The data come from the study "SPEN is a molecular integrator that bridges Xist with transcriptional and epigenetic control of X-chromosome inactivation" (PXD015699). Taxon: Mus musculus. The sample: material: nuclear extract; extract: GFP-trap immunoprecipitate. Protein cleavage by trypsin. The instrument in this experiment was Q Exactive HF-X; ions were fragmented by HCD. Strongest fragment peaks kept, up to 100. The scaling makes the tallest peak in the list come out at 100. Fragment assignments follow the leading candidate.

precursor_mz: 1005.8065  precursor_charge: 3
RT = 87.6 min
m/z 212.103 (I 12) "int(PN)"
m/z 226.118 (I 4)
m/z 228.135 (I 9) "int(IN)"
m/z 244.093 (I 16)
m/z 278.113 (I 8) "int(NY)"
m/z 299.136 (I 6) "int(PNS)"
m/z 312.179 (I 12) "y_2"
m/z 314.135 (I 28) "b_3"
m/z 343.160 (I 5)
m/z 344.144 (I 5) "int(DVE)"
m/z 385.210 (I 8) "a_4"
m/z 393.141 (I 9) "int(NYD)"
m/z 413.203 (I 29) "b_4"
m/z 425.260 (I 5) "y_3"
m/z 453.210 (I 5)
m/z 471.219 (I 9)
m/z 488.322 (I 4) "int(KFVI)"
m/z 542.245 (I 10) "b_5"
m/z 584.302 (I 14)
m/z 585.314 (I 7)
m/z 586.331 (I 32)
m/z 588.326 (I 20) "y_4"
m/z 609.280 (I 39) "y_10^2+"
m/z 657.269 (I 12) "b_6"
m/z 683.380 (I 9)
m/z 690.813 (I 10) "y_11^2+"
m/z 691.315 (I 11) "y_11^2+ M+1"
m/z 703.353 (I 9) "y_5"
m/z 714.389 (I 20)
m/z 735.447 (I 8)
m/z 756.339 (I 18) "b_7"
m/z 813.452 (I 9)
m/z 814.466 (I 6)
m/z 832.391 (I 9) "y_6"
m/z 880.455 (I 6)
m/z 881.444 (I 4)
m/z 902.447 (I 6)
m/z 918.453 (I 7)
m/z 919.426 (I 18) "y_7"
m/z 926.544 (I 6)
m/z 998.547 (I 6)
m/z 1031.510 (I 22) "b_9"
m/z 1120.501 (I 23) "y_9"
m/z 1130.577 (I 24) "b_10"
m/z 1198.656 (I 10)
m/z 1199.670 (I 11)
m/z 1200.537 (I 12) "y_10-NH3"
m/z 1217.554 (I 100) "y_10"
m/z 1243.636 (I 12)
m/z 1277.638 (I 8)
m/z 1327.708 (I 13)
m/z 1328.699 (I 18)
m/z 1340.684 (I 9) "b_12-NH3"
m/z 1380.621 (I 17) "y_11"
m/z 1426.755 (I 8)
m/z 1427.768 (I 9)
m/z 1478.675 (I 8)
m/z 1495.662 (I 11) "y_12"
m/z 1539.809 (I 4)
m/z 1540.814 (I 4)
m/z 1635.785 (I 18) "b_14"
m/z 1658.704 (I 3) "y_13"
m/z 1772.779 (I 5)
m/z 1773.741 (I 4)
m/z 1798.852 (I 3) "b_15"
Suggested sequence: (fo)-GLDVEDVKFVINYDYPNSSEDYIHR (fairly confident, 90%)
Molecular formula: C135H195N33O46; Matched intensity: 64%; Organism: Mus musculus